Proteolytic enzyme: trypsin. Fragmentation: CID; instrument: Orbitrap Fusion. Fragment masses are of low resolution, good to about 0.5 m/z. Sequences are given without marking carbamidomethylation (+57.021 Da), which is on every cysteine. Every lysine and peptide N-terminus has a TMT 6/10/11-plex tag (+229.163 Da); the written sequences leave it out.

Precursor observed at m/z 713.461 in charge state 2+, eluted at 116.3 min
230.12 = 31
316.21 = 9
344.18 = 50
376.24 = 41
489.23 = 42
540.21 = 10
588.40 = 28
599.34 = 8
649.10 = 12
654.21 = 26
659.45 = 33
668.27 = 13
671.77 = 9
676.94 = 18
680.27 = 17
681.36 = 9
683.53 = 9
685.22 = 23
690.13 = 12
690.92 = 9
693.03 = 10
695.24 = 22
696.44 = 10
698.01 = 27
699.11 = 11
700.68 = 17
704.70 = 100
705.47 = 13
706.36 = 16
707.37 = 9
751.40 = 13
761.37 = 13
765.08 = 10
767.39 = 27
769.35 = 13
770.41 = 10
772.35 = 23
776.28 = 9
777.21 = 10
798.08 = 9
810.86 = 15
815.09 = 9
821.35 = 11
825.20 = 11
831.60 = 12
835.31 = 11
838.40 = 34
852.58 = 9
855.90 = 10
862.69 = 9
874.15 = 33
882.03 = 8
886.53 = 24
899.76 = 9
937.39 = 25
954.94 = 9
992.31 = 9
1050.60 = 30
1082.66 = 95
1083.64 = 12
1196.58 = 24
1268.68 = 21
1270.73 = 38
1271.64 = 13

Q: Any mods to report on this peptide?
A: None to report.

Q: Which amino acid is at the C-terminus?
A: The residue is lysine (K).

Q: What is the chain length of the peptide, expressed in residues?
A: Peptide length = 9 residues.

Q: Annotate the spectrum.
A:
mz,ion
316.21,a1
344.18,b1
376.24,y1
489.23,y2
540.21,b3
588.40,y3
654.21,b4
659.45,y4
704.70,precursor-H2O++
767.39,b5
772.35,y5
821.35,b6-NH3
838.40,b6
886.53,y6
937.39,b7
1050.60,b8
1082.66,y8
1083.64,y8 isotope

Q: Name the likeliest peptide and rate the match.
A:
- NPVNLAVLK, probability 99%

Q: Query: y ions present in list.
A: y1, y2, y3, y4, y5, y6 and y8.

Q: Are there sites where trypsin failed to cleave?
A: No, none.